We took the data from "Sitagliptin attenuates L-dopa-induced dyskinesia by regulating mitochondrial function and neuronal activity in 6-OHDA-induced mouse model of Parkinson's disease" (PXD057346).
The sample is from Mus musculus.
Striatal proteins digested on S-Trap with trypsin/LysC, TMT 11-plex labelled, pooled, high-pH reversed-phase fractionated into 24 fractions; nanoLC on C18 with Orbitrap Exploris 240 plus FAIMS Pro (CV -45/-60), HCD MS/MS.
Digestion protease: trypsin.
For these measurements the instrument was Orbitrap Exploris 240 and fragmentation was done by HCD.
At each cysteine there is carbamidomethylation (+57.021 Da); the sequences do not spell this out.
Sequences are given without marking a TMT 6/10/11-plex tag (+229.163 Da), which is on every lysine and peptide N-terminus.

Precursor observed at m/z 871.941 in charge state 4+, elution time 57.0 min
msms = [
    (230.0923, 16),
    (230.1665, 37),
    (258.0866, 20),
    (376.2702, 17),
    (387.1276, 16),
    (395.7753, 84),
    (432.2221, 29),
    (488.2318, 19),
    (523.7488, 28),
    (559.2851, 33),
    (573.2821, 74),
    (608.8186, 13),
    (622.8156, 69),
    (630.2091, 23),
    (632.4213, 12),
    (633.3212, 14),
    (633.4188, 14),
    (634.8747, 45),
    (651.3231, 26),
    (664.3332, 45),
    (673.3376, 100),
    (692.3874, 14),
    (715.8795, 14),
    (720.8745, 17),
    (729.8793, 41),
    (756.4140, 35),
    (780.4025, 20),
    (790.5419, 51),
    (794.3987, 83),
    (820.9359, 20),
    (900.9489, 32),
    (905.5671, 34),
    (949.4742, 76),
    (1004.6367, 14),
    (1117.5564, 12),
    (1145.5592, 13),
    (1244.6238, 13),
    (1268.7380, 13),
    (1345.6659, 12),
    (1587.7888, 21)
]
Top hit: SDSRGGGEAVVTLEPCEGADTYVN[+0.9840]GKK (confident, 99%)
Modified residues: deamidation on N24
Intensity explained: 90%
Cleavages seen: 17 of 26
From protein: Kinesin-like protein KIF1A (Kif1a, P33173)
Protein positions: 545-571
Precursor neutral mass: 3483.735 Da
Order not fixed by the main ion series: S1-D2, S3-E8, G18-A19, T21-Y22, G25-K26
Explained peaks: y1 at 376.2702 | y3 at 790.5419 | y3(2+) at 395.7753 | y4 at 905.5671 | y5 at 1004.6367 | y7 at 1268.7380 | y7(2+) at 634.8747 | y8(2+) at 692.3874 | y10(2+) at 756.4140 | y11(2+) at 820.9359 | y12(2+) at 900.9489 | y13(2+) at 949.4742 | y13(3+) at 633.3212 | b2 at 432.2221 | b8(2+) at 488.2318 | b9(2+) at 523.7488 | b10 at 1145.5592 | b10(2+) at 573.2821 | b11 at 1244.6238 | b11(2+) at 622.8156 | b12 at 1345.6659 | b12(2+) at 673.3376 | b13(2+) at 729.8793 | b14 at 1587.7888 | b14(2+) at 794.3987 | b12-18(2+) at 664.3332 | b13-18(2+) at 720.8745 | a10 at 1117.5564 | internal PC-28 at 230.0923 | internal PC at 258.0866 | internal EPC at 387.1276 | internal PCEGAD at 630.2091 | whole tag at 230.1665